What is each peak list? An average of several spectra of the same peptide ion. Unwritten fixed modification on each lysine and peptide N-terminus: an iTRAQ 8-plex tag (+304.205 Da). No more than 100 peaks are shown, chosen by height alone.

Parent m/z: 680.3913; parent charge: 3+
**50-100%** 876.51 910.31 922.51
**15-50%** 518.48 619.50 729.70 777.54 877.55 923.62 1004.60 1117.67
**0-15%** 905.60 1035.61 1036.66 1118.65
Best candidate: SNLSAVQIDQDLK
Match confidence: very likely, 90%
Mods: only the fixed ones
Formula: C74[13C]14H151N23[15N]2O29
Monoisotopic mass: 2038.1520 Da
Explained intensity: 74%
Taxon: Arabidopsis thaliana
Assignments:
518.48 → y6++
619.50 → b3
777.54 → b5
876.51 → b6
877.55 → b6 iso1
905.60 → y5-NH3
922.51 → y5
923.62 → y5 iso1
1004.60 → b7
1035.61 → y6
1036.66 → y6 iso1
1117.67 → b8
1118.65 → b8 iso1

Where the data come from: The specimen is from Arabidopsis thaliana. Fragmentation | CID. Expect fragment mass errors of up to 0.5 m/z.